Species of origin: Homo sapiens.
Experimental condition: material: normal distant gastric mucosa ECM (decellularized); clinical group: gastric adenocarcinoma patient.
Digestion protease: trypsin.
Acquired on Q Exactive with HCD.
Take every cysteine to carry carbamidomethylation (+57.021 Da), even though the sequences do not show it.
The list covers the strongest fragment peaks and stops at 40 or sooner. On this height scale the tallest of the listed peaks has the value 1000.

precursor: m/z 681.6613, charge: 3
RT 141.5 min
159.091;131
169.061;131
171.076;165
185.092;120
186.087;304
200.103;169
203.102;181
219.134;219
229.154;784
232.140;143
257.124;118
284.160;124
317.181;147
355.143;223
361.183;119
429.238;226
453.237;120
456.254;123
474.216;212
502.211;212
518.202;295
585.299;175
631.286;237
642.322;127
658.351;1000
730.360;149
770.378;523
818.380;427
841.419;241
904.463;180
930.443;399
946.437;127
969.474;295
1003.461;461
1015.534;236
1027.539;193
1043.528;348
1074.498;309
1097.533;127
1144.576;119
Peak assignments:
232.140  y2
361.183  y3
658.351  y6
818.380  y7
946.437  y8
1003.461  y9
1074.498  y10
456.254  b4
585.299  b5
642.322  b6
770.378  b7
841.419  b8
969.474  b9
1097.533  b11
185.092  int. PS
186.087  int. GQ
200.103  int. QA
257.124  int. GQA
Hits:
#1 RGLEEGQAQAGQCPSLEGR [0.99]
Modifications: only the fixed ones; Chemical formula: C81H135N29O31S; Calculated monoisotopic mass: 2041.9599 Da; Precursor mass error: +1.0 ppm; Bond coverage: 12 of 18; Protein match: EMILIN-1 (EMILIN1, Q9Y6C2); Residues: 708-726; Taxon: Homo sapiens; Peptide ends: one end was not made by the enzyme; Residues whose order the peaks leave open: R1-E4, P14-L16, G18-R19